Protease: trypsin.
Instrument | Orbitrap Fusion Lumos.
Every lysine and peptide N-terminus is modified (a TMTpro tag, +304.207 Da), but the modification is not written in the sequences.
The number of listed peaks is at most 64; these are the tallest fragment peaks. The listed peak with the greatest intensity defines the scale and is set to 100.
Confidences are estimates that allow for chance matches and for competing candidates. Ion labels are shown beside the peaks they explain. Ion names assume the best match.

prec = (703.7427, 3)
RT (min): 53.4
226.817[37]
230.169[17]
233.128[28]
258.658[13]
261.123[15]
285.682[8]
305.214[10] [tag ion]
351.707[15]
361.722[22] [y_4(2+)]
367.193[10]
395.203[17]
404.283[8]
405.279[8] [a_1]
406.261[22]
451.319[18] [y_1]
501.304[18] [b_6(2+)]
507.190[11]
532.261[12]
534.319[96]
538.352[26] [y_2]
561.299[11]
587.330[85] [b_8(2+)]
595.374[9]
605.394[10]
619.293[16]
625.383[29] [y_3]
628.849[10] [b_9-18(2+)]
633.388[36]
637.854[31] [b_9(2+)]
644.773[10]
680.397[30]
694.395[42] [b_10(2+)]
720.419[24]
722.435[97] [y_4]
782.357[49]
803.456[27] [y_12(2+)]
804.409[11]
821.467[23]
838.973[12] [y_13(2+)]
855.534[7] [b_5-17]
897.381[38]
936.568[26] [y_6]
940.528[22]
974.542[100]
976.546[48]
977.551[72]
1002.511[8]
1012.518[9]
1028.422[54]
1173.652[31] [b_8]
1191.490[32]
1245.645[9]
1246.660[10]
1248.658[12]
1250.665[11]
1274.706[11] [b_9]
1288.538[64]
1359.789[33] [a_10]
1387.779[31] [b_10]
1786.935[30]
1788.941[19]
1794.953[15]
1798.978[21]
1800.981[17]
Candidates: {"QAIRVEGDTLPSSK": "very high"}
Error: -1.1 ppm
Intensity explained: 34%
Bonds covered: 9 of 13
Precursor neutral mass: 2108.206 Da
Probable co-eluting peptide: TQVSTPYMDYSHGYR (3+, m/z 703.67): y_3 395.203, y_4 532.261, b_2 534.319, y_5 619.293, b_3 633.388, b_4 720.419, y_6 782.357, b_5 821.467, y_7 897.381, y_8 1028.422, y_9 1191.490, y_10 1288.538